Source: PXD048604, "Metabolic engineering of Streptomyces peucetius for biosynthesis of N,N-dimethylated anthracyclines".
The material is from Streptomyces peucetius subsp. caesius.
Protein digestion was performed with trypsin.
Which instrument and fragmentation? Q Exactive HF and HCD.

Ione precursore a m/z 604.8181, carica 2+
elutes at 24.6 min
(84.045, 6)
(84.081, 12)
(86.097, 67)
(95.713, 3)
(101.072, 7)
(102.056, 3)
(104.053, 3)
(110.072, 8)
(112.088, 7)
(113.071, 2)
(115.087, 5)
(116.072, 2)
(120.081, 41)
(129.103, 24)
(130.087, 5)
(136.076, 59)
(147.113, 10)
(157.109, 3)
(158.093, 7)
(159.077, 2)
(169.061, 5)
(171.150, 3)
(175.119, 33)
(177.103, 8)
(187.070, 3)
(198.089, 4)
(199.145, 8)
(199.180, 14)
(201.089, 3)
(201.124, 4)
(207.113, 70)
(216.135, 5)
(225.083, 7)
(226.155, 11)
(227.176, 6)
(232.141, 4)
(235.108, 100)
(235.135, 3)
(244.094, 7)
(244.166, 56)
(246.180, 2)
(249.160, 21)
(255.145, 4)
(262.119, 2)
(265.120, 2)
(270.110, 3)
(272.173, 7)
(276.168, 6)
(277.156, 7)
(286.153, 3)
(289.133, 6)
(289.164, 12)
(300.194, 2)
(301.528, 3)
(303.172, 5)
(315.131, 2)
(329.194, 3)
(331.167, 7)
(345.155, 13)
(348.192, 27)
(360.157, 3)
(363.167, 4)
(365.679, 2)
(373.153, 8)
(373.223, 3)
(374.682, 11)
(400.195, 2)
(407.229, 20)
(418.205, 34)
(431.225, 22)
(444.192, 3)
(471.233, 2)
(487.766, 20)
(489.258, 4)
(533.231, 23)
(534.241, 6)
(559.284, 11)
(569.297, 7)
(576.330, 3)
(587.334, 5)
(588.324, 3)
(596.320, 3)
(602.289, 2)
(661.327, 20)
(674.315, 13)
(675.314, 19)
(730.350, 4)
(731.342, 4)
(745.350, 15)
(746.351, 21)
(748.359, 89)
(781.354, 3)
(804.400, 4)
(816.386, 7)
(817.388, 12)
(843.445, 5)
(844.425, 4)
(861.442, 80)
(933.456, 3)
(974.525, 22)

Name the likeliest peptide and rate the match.
AYILSKDEGGR
Estimated probability: 99%
Close rivals: none

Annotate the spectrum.
immonium E-18	84.05
immonium K-17	84.08
immonium L/I	86.10
immonium E	102.06
immonium R-17	112.09
immonium Y	136.08
y1-18	157.11
y1-17	158.09
internal EG-28	159.08
internal EG-18	169.06
y1	175.12
internal EG	187.07
internal IL-28	199.18
internal LS	201.12
a2	207.11
internal SK	216.14
internal IL	227.18
y2	232.14
b2	235.11
internal EGG	244.09
internal YI-28	249.16
internal YI	277.16
y3	289.16
y6^2	331.17
b3	348.19
y7-18^2	365.68
y7^2	374.68
y4-18	400.20
y4	418.21
y8^2	431.23
y9^2	487.77
y5	533.23
y10^2	569.30
y6	661.33
y7-18	730.35
y7	748.36
y8	861.44
y9	974.53

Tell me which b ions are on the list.
b2 and b3.